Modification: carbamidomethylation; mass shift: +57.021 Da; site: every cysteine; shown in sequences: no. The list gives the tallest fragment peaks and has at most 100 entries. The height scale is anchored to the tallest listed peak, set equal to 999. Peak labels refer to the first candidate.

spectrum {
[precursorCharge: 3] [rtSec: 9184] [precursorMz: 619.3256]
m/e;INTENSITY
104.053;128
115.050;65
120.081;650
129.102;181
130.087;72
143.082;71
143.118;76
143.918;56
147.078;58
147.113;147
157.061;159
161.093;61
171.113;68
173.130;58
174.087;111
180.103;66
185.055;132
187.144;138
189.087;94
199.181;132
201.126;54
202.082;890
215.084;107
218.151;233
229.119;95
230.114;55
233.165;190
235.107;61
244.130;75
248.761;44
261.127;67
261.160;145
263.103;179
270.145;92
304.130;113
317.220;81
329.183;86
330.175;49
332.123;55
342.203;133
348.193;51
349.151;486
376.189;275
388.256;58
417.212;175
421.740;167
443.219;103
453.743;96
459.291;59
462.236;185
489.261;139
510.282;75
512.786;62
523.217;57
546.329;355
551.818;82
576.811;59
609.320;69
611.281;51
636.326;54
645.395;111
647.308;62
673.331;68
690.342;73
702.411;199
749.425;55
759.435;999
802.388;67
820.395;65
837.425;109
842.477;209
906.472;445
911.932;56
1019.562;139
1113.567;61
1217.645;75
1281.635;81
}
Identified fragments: imm M = 104.053; int GG = 115.050; imm F = 120.081; y1-H2O = 129.102; y1-NH3 = 130.087; int AA = 143.082; int AV-CO = 143.118; y1 = 147.113; int AV = 171.113; a2 = 174.087; b2-NH3 = 185.055; y2-NH3 = 201.126; b2 = 202.082; y2 = 218.151; int ID = 229.119; int SAA = 230.114; int FL-CO = 233.165; int DF-CO = 235.107; int GVS = 244.130; int LM(+15.99) = 261.127; int FL = 261.160; int DF = 263.103; y3 = 317.220; int VSAA = 329.183; b3-NH3 = 332.123; int LID = 342.203; b3 = 349.151; int IDF = 376.189; y4 = 388.256; y10-CH4SO(2+) = 421.740; y10(2+) = 453.743; y5 = 459.291; b4 = 462.236; y11(2+) = 510.282; y6 = 546.329; y7 = 645.395; b6-NH3 = 673.331; b6 = 690.342; y8 = 702.411; y9 = 759.435; b7-NH3 = 820.395; b7 = 837.425; y10-CH4SO = 842.477; y10 = 906.472; y11 = 1019.562; y13 = 1281.635
Leading candidate: SNFLIDFLM(+15.99)GGVSAAVAK (0.99)
Molecular formula: C84H134N20O25S
Mass error: -0.0 ppm
Explained intensity: 77%
Source protein: ADP,ATP carrier protein 2 (PET9, P18239)
Precursor neutral mass: 1854.955 Da
Termini: one end was not made by the enzyme

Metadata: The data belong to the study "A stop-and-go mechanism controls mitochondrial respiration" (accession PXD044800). Species sampled: Saccharomyces cerevisiae. Conditions of this sample: material: mitochondria. The peptides result from digestion with trypsin. Acquisition instrument: Orbitrap Exploris 480.